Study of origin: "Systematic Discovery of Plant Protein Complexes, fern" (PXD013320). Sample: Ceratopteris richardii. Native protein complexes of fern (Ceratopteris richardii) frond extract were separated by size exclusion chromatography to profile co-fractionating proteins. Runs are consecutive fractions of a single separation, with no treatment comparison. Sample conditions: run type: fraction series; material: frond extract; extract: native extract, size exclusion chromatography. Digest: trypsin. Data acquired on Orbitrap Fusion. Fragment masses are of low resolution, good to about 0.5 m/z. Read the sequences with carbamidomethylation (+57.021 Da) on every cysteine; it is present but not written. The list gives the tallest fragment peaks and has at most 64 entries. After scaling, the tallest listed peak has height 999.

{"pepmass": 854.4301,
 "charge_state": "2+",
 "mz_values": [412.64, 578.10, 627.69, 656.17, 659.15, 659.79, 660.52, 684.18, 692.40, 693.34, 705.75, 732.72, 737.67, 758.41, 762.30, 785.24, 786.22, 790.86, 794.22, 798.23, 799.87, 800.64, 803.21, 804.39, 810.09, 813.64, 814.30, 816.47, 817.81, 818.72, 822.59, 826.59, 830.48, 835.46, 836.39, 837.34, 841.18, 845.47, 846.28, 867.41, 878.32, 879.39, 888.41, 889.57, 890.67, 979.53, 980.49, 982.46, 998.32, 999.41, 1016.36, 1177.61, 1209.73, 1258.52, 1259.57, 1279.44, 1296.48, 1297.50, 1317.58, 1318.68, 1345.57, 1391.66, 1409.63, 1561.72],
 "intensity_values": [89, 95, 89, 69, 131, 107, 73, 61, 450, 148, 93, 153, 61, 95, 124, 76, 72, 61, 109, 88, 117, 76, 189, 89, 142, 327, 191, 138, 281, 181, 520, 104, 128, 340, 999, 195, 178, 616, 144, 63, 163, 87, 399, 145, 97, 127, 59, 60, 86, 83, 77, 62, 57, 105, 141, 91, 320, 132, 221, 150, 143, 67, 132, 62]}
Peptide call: NAILSTETSVNQSTSR
Probability: 99%
Lower-ranked matches: -
Theoretical neutral mass: 1706.8435 Da; Cleavages seen: 9 of 15; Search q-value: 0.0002; Precursor neutral mass: 1706.846 Da; Order not shown by the fragments: N1-I3, T6-E7, S9-V10, T14-R16
Peak labels:
- y5, 578.10
- y6, 692.40
- y6 M+1, 693.34
- b8, 830.48
- precursor-H2O++, 845.47
- y8, 878.32
- y8 M+1, 879.39
- y9, 979.53
- y9 M+1, 980.49
- b10-H2O, 998.32
- b10, 1016.36
- y11, 1209.73
- b12, 1258.52
- y12-NH3, 1279.44
- y12, 1296.48
- y12 M+1, 1297.50
- a13, 1317.58
- b13, 1345.57
- y13-H2O, 1391.66
- y13, 1409.63